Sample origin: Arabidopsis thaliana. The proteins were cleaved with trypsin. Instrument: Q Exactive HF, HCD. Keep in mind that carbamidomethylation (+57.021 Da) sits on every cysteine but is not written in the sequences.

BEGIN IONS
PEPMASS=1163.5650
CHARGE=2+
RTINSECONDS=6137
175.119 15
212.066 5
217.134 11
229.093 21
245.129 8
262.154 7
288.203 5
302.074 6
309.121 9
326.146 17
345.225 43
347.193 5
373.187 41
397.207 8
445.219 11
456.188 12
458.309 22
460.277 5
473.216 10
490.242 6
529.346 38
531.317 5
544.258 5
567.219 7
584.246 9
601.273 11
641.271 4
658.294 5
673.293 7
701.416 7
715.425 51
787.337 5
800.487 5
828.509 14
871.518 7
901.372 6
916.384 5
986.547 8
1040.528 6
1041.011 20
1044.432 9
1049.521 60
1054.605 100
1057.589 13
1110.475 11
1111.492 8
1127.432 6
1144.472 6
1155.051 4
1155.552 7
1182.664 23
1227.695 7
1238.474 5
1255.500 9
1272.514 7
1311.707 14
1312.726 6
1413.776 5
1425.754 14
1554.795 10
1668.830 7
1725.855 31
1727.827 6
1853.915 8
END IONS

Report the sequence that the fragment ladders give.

Given a precursor m/z of 1163.5650 and a charge of 2+, the neutral mass equals 2325.115 Da.

y ions, from the C-terminus, starting at water plus a proton (19.018):
y1 175.119: +156.101 = R
y2 288.203: +113.084 = L/I
y3 345.225: +57.022 = G
y4 458.309: +113.084 = L/I
y5 529.346: +71.037 = A
y6 715.425: +186.079 = W
y7 828.509: +113.084 = L/I
y9 1054.605: +226.096 = possibly E + P
y10 1182.664: +128.059 = Q
y11 1311.707: +129.043 = E
y12 1425.754: +114.047 = N
y13 1554.795: +129.041 = E
y14 1668.830: +114.035 = N
y15 1725.855: +57.025 = G
y16 1853.915: +128.060 = Q
Difference between MH+ and the last y ion: 472.21 = a gap that this step does not resolve

Here is the b series, read from the N-terminus and starting from a proton (1.007):
b2 229.093: +228.086 = possibly M + P, or N + N
b3 326.146: +97.053 = P
b4 473.216: +147.070 = F
b5 601.273: +128.057 = Q
b6 658.294: +57.021 = G
b8 901.372: +243.078 = possibly D + Q, or E + N
b10 1144.472: +243.100 = possibly D + Q, or E + N, or G + W
b11 1272.514: +128.042 = Q

Result: [228.086]PFQGNENEQ[226.096]LWALGLR, incomplete where a mass is shown. Each L may be isoleucine.

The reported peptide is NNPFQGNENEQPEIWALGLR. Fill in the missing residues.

The gap of 228.086 is NN, calculated 228.086.
The gap of 226.096 is PE, calculated 226.095.
The whole peptide comes to 2325.114 Da, against 2325.115 measured.

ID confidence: 0.99
Identified fragments: y1 = 175.12, b2-NH3 = 212.07, internal PF-CO = 217.13, b2 = 229.09, internal PF = 245.13, y2 = 288.20, b3-NH3 = 309.12, b3 = 326.15, y3 = 345.23, internal PFQ = 373.19, a4 = 445.22, b4-NH3 = 456.19, y4 = 458.31, b4 = 473.22, y5 = 529.35, b5-NH3 = 584.25, b5 = 601.27, b6-NH3 = 641.27, b6 = 658.29, internal PFQGNE = 673.29, y6 = 715.43, y7 = 828.51, b8 = 901.37, y18-NH3++ = 1041.01, y18++ = 1049.52, y9 = 1054.61, b10-NH3 = 1127.43, b10 = 1144.47, p-NH3++ = 1155.05, p-NH3++ M+1 = 1155.55, y10 = 1182.66, b11-NH3 = 1255.50, b11 = 1272.51, y11 = 1311.71, y12 = 1425.75, y13 = 1554.80, y14 = 1668.83, y15 = 1725.86, y16 = 1853.92